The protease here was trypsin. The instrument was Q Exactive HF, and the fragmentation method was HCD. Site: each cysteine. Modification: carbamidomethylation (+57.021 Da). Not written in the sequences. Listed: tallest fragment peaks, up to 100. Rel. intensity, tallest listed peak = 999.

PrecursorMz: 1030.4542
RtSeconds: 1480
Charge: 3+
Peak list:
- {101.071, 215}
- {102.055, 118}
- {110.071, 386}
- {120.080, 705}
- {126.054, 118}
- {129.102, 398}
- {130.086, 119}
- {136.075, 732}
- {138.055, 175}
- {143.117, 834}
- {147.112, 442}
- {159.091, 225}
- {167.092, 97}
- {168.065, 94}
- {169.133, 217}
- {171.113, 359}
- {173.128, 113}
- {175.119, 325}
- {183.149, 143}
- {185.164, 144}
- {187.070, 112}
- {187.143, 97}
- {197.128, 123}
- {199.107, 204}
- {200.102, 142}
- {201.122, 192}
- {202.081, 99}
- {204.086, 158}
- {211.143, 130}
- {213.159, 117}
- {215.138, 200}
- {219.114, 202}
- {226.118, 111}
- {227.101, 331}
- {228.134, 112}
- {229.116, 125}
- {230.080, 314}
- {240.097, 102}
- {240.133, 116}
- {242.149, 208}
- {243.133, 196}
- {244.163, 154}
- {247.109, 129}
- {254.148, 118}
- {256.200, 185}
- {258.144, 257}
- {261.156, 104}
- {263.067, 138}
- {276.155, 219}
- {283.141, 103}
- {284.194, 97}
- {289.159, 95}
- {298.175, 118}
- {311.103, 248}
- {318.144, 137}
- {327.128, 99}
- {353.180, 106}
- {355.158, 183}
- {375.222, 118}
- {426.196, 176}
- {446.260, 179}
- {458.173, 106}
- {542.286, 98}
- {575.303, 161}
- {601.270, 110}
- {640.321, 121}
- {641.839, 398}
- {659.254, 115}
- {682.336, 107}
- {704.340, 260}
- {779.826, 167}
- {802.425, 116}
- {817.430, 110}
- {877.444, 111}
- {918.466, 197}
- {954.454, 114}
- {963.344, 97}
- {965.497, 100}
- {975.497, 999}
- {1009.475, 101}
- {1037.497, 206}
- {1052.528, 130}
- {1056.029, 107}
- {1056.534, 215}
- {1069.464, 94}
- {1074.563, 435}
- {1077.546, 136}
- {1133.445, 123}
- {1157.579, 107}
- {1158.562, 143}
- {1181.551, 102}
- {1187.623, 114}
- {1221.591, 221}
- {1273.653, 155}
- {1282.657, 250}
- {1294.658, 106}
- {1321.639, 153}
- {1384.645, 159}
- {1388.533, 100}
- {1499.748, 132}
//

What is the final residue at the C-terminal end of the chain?
Lysine, written K.

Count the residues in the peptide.
It contains 27 residues.

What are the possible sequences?
GIM(+15.99)DGDYDHLPEQAFYM(+15.99)VGTIEEAVEK, 90%

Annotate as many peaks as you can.
975.497 → y(9)
143.117 → a(2)
136.075 → imm(Y)
120.080 → imm(F)
147.112 → y(1)
1074.563 → y(10)
129.102 → y(1)-H2O
110.071 → imm(H)
171.113 → b(2)
704.340 → y(6)
258.144 → y(2)-H2O
1221.591 → y(11)
276.155 → y(2)
101.071 → imm(Q)
918.466 → y(8)
355.158 → internal PEQ
446.260 → y(4)
426.196 → b(5)-CH4SO
779.826 → b(14)++
575.303 → y(5)
1384.645 → y(12)
318.144 → b(3)
1133.445 → b(10)
130.086 → y(1)-NH3
102.055 → imm(E)
375.222 → y(3)
254.148 → b(3)-CH4SO
817.430 → y(7)
458.173 → internal FYM(+15.99)

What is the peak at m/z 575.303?
The ion observed at m/z 575.303 is y(5). It represents the last 5 residues (EAVEK), charge 1+.

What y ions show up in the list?
y1, y2, y3, y4, y5, y6, y7, y8, y9, y10, y11 and y12.